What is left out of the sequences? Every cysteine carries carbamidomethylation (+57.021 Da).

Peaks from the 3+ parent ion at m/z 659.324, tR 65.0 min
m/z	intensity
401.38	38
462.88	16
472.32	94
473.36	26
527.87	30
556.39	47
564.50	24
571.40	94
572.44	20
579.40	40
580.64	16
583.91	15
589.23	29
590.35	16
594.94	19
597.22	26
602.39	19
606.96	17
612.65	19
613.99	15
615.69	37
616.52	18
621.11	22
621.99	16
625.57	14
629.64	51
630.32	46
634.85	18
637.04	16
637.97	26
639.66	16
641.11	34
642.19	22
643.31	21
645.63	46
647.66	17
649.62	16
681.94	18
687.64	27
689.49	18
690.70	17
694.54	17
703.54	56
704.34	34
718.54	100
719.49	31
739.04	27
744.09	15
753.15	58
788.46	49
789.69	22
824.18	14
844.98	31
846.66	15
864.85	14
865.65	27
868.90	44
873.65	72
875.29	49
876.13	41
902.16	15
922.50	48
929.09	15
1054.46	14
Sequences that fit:
1. VMPHCN(+0.98)GGAEGFFVALLR | highly likely
PTMs: deamidation on N6
Share of listed intensity explained: 46%
Backbone bonds with an ion: 8 of 17
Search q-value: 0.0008
Residues the ladder does not order: V1-M2, P3-E10, L17-R18
Peak assignments:
401.38	38	y3
462.88	16	?
472.32	94	y4
473.36	26	y4 isotope
527.87	30	b10++
556.39	47	b11++
564.50	24	?
571.40	94	y5
572.44	20	y5 isotope
579.40	40	?
580.64	16	?
583.91	15	?
589.23	29	?
590.35	16	?
594.94	19	?
597.22	26	?
602.39	19	?
606.96	17	?
612.65	19	?
613.99	15	?
615.69	37	?
616.52	18	?
621.11	22	?
621.99	16	?
625.57	14	?
629.64	51	b12++
630.32	46	?
634.85	18	?
637.04	16	?
637.97	26	?
639.66	16	?
641.11	34	?
642.19	22	?
643.31	21	?
645.63	46	?
647.66	17	?
649.62	16	?
681.94	18	?
687.64	27	?
689.49	18	?
690.70	17	?
694.54	17	?
703.54	56	b13++
704.34	34	?
718.54	100	y6
719.49	31	y6 isotope
739.04	27	?
744.09	15	?
753.15	58	b14++
788.46	49	b15++
789.69	22	?
824.18	14	?
844.98	31	b16++
846.66	15	?
864.85	14	?
865.65	27	y7
868.90	44	?
873.65	72	y16++
875.29	49	?
876.13	41	?
902.16	15	?
922.50	48	y8
929.09	15	?
1054.46	14	b10

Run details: The sample originates from Trypanosoma brucei brucei TREU927. Reduction (TCEP), alkylation (iodoacetamide), Lys-C and trypsin digestion, Sep-Pak tC18 cleanup; LC-MS/MS on LTQ Orbitrap Elite, 120,000 resolution MS1, ion trap fragmentation. Recorded for this sample: strain: TREU927; material: affinity-purified mitoribosomal small subunit assembly intermediate. Digested with trypsin. Data were collected on LTQ Orbitrap Elite. Fragments were measured at unit resolution, so match them within 0.5 m/z.